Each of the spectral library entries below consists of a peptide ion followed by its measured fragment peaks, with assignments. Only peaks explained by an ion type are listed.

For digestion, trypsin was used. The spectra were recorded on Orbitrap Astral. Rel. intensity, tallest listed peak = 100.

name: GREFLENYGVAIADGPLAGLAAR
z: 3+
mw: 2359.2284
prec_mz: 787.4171
moz: [120.081, 136.076, 157.133, 175.119, 183.149, 185.128, 211.143, 221.092, 228.134, 300.155, 317.192, 487.298, 505.239, 533.751, 558.336, 583.285, 671.419, 732.369, 768.471, 825.493, 846.410, 940.521, 1011.557, 1066.496, 1124.640, 1137.568, 1165.562, 1195.686, 1208.608, 1236.599]
y: [17, 50, 14, 22, 8, 13, 7, 8, 9, 10, 13, 33, 10, 11, 25, 11, 13, 16, 52, 100, 23, 68, 75, 55, 28, 16, 20, 23, 19, 45]
ion: ["imm F", "imm Y", "internal AI-28", "y1", "internal PL-28", "internal AI", "internal PL", "internal YG", "internal GVA", "internal IAD", "y3", "y5", "b8^2", "b9^2", "y6", "b10^2", "y7", "b6", "y8", "y9", "b7", "y10", "y11", "b9", "y12", "a10", "b10", "y13", "a11", "b11"]
Chance of being right: 0.99

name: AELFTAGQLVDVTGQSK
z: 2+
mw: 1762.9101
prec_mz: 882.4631
moz: [120.081, 129.102, 201.087, 234.144, 314.171, 362.206, 419.224, 520.272, 619.340, 734.367, 833.438, 946.519, 1131.597, 1202.636, 1303.682]
y: [27, 28, 100, 20, 54, 23, 39, 44, 22, 42, 44, 36, 60, 20, 36]
ion: ["imm F", "y1-18", "b2", "y2", "b3", "y3", "y4", "y5", "y6", "y7", "y8", "y9", "y11", "y12", "y13"]
Chance of being right: 0.99